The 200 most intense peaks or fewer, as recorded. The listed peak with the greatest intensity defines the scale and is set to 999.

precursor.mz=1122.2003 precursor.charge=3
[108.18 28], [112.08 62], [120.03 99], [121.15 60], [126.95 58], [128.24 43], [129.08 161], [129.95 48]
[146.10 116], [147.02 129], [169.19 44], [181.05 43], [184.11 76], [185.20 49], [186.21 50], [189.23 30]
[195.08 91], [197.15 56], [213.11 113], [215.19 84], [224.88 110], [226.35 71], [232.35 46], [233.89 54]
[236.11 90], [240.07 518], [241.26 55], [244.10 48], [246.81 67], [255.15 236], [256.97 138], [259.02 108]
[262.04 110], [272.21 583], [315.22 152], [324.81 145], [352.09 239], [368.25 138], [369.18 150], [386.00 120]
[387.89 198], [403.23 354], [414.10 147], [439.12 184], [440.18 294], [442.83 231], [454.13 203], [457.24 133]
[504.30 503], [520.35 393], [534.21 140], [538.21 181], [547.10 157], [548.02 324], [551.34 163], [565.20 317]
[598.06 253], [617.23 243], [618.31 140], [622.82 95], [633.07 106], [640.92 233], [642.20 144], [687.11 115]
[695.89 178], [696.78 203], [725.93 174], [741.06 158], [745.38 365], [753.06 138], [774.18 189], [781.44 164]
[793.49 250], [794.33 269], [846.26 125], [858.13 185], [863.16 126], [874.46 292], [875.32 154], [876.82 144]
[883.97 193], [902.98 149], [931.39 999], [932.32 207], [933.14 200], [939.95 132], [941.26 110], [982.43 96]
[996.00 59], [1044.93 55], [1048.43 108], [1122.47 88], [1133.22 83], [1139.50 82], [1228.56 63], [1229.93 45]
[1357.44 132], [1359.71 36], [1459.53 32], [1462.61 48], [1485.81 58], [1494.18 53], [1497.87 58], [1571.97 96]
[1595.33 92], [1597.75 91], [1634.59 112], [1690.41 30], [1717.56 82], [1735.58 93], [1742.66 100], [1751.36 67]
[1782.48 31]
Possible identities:
1) QPTTHPEETEEELTEQQEALLGEGALTMPR (very high, 99%)
Mods: none
Formula: C141H226N38O55S
Theoretical neutral mass: 3363.5776 Da
Explained intensity: 26%
Backbone bonds with an ion: 10 of 29
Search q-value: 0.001
Measured neutral mass: 3363.579 Da
Fragment matches:
| m/z | ion |
|---|---|
| 255.15 | y2-NH3 |
| 272.21 | y2 |
| 403.23 | y3 |
| 504.30 | y4 |
| 565.20 | b5 |
| 617.23 | y5 |
| 745.38 | y7 |
| 874.46 | y8 |
| 875.32 | y8+i |
| 931.39 | y9 |
| 932.32 | y9+i |
| 1228.56 | y12 |
| 1485.81 | y14 |

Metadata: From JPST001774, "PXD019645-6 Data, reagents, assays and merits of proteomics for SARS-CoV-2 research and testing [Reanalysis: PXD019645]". Proteins were cut into peptides with trypsin. Spectra from Orbitrap Fusion Lumos. MS2 resolution: low (0.5 m/z tolerance).